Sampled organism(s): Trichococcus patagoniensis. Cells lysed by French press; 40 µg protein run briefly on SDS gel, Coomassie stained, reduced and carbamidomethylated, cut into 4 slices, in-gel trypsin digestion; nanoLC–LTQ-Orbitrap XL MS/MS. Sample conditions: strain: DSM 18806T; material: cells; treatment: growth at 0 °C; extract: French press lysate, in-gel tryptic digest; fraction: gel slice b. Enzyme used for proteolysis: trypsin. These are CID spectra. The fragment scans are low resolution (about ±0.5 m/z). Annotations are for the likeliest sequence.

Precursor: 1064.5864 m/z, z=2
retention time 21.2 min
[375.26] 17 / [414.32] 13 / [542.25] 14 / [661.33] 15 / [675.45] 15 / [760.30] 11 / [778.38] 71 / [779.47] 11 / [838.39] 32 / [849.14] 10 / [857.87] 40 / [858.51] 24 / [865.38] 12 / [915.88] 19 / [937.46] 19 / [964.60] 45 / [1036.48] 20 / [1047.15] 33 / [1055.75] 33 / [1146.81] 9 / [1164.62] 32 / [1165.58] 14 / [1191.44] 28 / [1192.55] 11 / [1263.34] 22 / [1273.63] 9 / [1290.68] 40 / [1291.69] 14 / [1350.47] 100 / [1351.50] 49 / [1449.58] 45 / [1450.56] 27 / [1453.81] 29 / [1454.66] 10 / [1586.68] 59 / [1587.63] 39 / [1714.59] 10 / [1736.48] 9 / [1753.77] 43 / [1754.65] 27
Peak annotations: 375.26 is y3 | 414.32 is b4 | 542.25 is b5 | 661.33 is b6-H2O | 675.45 is y7 | 760.30 is b7-H2O | 778.38 is b7 | 779.47 is b7 iso1 | 838.39 is y8 | 849.14 is y16-H2O++ | 857.87 is y16++ | 865.38 is b8 | 915.88 is y17++ | 937.46 is y9 | 964.60 is b9 | 1036.48 is y10 | 1055.75 is precursor-H2O++ | 1164.62 is y11 | 1165.58 is y11 iso1 | 1191.44 is b11 | 1192.55 is b11 iso1 | 1263.34 is y12 | 1273.63 is b12-NH3 | 1290.68 is b12 | 1291.69 is b12 iso1 | 1350.47 is y13 | 1351.50 is y13 iso1 | 1449.58 is y14 | 1450.56 is y14 iso1 | 1453.81 is b13 | 1454.66 is b13 iso1 | 1586.68 is y15 | 1587.63 is y15 iso1 | 1714.59 is y16 | 1753.77 is b17 | 1754.65 is b17 iso1
Peptide call: LGKDKHVSVQVVYGGADISR
Estimated confidence: 99%
Modifications: none; Formula: C93H154N28O29; Backbone bonds with an ion: 12 of 19; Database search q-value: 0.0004; Species: Trichococcus patagoniensis; Neutral mass: 2127.158 Da